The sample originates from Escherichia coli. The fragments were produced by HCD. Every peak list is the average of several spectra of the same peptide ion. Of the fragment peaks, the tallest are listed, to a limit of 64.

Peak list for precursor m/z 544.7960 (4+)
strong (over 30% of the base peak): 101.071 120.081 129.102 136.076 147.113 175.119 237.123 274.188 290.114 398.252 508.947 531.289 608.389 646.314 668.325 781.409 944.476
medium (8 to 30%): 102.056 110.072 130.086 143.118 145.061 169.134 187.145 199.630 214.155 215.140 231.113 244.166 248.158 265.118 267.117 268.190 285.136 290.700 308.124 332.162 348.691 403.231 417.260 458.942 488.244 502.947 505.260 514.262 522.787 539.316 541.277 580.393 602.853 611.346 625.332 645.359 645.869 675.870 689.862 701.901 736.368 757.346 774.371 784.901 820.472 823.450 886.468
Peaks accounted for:
175.119 y1
274.188 y2
403.231 y3
531.289 y4
646.314 y5
774.371 y6
944.476 y8
541.277 y9++
736.368 y12++
784.901 y13++
398.252 b3
199.630 b3++
248.158 b4++
608.389 b5
820.472 b7
645.359 b11++
701.901 b12++
823.450 b14++
514.262 y4-NH3
757.346 y6-NH3
539.316 b9-H2O++
101.071 a1
214.155 a2
580.393 a5
285.136 internal FH
488.244 internal PDKF
102.056 imm(E)
110.072 imm(H)
120.081 imm(F)
645.869 b11++ 13C
Peptide candidates:
* [Carbamidomethyl]-ALRPLPDKFHGLQDQEVR (very high, 99%)
Elemental formula: C96H154N30O28 | Share of listed intensity explained: 47% | Bonds covered: 14 of 17 | Taxon: Escherichia coli | Stretches of unproven order: A1-R3, K8-F9